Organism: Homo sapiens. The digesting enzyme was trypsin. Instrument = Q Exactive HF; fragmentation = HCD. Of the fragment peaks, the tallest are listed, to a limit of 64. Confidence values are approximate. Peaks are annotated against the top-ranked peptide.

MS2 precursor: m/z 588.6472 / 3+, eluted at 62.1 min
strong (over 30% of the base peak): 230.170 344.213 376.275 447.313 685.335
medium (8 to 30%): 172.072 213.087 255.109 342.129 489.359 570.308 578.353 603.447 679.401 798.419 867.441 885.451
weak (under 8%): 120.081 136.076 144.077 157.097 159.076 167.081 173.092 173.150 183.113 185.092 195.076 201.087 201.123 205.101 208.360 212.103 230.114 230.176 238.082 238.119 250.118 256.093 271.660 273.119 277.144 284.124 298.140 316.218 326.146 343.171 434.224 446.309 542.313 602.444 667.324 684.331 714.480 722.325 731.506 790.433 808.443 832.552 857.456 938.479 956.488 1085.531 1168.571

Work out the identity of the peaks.
y1 = 376.275 | y2 = 447.313 | y3 = 578.353 | y4 = 679.401 | y5 = 808.443 | b1 = 344.213 | b3 = 570.308 | b4 = 685.335 | b5 = 798.419 | b6 = 885.451 | b7 = 956.488 | b8 = 1085.531 | y5-H2O = 790.433 | b4-H2O = 667.324 | b6-H2O = 867.441 | b7-H2O = 938.479 | b9-H2O = 1168.571 | a1 = 316.218 | a3 = 542.313 | a6 = 857.456 | internal SA = 159.076 | internal AE-CO = 173.092 | internal LS-H2O = 183.113 | internal AE = 201.087 | internal LS = 201.123 | internal PED = 342.129 | intact tag = 230.170

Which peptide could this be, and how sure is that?
[TMT6plex]-NPEDLSAETMAK[TMT6plex]
Confidence: 99%

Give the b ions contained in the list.
b1, b3, b4, b5, b6, b7 and b8.

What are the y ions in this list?
y1, y2, y3, y4 and y5.